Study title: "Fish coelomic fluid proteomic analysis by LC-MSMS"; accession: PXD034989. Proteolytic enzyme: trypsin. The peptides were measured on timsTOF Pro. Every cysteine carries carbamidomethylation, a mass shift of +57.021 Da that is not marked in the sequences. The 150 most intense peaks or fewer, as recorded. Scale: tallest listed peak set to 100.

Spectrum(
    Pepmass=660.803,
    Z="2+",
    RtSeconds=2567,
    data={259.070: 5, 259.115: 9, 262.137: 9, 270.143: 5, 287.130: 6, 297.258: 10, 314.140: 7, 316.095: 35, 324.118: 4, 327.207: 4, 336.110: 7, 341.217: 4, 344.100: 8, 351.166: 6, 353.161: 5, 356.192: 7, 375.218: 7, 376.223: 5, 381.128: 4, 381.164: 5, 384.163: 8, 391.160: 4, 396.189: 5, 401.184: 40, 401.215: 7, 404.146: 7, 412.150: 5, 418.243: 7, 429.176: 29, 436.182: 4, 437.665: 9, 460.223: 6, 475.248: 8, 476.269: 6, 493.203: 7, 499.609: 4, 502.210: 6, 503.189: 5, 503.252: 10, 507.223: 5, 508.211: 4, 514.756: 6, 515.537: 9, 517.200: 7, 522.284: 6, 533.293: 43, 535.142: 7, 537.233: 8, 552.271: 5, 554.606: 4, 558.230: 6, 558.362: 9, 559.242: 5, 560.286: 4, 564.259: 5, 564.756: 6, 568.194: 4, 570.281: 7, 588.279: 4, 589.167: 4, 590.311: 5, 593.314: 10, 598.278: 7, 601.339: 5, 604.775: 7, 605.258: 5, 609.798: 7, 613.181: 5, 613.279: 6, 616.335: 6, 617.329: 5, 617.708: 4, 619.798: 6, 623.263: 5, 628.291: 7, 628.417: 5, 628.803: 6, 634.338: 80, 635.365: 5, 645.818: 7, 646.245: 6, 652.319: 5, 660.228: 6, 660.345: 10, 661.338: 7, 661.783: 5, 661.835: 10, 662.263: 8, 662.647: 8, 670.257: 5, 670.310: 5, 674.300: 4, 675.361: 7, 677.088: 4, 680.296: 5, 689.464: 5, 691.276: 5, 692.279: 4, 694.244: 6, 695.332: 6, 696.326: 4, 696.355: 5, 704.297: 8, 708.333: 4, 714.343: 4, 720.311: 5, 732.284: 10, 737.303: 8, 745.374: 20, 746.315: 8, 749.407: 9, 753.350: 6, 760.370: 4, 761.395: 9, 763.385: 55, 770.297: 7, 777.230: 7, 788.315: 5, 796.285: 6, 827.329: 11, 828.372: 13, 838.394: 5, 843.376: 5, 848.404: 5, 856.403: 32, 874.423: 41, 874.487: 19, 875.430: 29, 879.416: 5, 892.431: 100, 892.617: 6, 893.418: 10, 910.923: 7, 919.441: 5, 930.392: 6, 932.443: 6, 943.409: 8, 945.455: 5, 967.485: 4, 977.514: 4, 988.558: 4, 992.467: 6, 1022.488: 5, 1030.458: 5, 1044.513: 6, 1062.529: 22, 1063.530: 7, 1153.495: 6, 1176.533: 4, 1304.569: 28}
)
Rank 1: (-17.03)-QM(+15.99)GLEETGTLDK
Certainty: confident, 99%
Mods: cyclisation to pyroglutamate on the N-terminus and oxidation on M2; Chemical formula: C54H89N13O23S; Calculated monoisotopic mass: 1319.5915 Da; Share of listed intensity explained: 42%; Backbone bonds with an ion: 9 of 11; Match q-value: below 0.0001; Residues whose order the peaks leave open: Q1-M2, D11-K12
Fragment matches: b2 259.070 | y2 262.137 | b3 316.095 | y3 375.218 | a4 401.184 | b4-17 412.150 | b4 429.176 | y4 476.269 | y9(2+) 503.252 | y5 533.293 | b5 558.230 | y6-18 616.335 | b6-64 623.263 | precursor-64(2+) 628.803 | y6 634.338 | y7-18 745.374 | y7 763.385 | b7-18 770.297 | b7 788.315 | b8-18 827.329 | y8-18 874.423 | y8-18 M+1 875.430 | y8 892.431 | y10-18 1044.513 | y10 1062.529 | y10 M+1 1063.530